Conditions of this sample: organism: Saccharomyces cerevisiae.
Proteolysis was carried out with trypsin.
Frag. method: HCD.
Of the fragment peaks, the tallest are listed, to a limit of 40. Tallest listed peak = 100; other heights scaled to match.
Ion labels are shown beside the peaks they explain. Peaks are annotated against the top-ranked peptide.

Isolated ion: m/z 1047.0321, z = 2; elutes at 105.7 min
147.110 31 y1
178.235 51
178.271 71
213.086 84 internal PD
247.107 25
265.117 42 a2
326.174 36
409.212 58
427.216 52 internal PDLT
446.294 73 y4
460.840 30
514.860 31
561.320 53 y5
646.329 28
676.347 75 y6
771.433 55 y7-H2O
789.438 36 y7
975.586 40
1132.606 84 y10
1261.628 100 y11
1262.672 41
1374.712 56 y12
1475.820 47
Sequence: EYPDLTLETELIDN[Deamidated]SVLK
Probability correct: 90%
Modified residues: deamidation on N14 | Theoretical neutral mass: 2092.0463 Da | Mass error: +1.6 ppm | Share of listed intensity explained: 62%